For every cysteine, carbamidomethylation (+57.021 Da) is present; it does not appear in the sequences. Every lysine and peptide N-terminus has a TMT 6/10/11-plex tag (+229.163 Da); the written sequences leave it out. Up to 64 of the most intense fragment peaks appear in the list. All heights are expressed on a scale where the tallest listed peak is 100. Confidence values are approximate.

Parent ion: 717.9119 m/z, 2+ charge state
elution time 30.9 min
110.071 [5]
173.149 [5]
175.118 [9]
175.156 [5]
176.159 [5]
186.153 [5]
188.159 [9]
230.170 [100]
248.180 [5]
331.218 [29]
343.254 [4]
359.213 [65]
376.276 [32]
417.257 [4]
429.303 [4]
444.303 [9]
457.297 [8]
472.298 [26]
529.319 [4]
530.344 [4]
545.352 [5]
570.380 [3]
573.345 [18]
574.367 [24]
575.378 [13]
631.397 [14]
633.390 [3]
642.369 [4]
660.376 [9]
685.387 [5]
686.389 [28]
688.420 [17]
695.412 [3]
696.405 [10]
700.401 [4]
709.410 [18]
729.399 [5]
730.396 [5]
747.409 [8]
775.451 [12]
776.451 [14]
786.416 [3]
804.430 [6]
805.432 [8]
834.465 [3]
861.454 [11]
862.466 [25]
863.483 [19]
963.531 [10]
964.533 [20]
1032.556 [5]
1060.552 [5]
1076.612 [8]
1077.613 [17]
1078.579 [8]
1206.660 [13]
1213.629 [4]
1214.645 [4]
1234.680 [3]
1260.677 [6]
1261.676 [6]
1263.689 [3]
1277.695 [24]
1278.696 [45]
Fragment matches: 376.276 [y1], 631.397 [y4], 688.420 [y5], 775.451 [y6], 963.531 [y8], 1076.612 [y9], 359.213 [b1], 472.298 [b2], 573.345 [b3], 660.376 [b4], 747.409 [b5], 804.430 [b6], 861.454 [b7], 642.369 [b4-H2O], 729.399 [b5-H2O], 786.416 [b6-H2O], 331.218 [a1], 444.303 [a2], 545.352 [a3], 230.170 [intact tag]
Interpretation: ELTSSGGPTK - 99%
Calculated mass: 1433.8132 Da
Share of listed intensity explained: 48%
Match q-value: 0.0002
Measured neutral mass: 1433.809 Da

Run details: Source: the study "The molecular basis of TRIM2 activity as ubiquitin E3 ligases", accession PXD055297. The study covers Homo sapiens and Mus musculus. The study identifies ubiquitination substrates of the E3 ligase TRIM2 with ubiquitin-specific proximity labelling and TMT proteomics in transfected HEK293-T cells, maps TMEM106B ubiquitination sites and interactors, and profiles the full proteome of wild type versus TRIM2/TRIM3 double knockout mouse stem cell-derived neurons. Experimental condition: method: TMT isobaric labelling, high pH reversed-phase fractionation, nanoLC-MS/MS DDA; fraction: fraction 10. Digestion of the proteins employed trypsin. These are HCD spectra.